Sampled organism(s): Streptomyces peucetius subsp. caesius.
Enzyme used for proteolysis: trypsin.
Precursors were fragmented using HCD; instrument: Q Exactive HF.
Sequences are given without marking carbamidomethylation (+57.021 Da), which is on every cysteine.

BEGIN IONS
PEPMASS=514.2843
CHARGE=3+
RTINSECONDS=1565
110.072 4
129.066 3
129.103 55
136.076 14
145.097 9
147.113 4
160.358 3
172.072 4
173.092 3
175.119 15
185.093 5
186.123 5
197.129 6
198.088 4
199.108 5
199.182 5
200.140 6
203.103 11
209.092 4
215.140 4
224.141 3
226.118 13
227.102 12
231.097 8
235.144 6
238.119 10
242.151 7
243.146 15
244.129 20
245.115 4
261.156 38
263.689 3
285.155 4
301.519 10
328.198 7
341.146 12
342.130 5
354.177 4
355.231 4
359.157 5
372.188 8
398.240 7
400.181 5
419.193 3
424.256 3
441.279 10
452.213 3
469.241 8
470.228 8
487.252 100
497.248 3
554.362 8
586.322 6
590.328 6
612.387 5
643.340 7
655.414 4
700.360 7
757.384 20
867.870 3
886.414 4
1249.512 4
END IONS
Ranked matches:
- AKQLITEGGGVPENK 0.99
Modifications: none | Formula: C66H113N19O23 | Precursor error: +3.5 ppm | Share of listed intensity explained: 71% | Cleavages seen: 12 of 14 | Order not shown by the fragments: A1-K2, P12-E13
Assignments: 487.252 y4, 129.103 y1-H2O, 261.156 y2, 244.129 y4++, 757.384 y8, 243.146 y2-H2O, 341.146 int. PEN, 227.102 int. PE, 203.103 int. TE-CO, 441.279 b4, 469.241 y4-H2O, 554.362 b5, 470.228 y4-NH3, 231.097 int. TE, 372.188 y3-H2O, 328.198 b3, 242.151 int. QL, 700.360 y7, 643.340 y6, 197.129 int. VP, 200.140 b2, 586.322 y5, 199.108 int. PE-CO, 172.072 int. GGG, 655.414 b6, 147.113 y1, 355.231 int. QLI, 285.155 y5-NH3++, 215.140 int. IT, 886.414 y9, 209.092 int. PE-H2O, 424.256 b4-NH3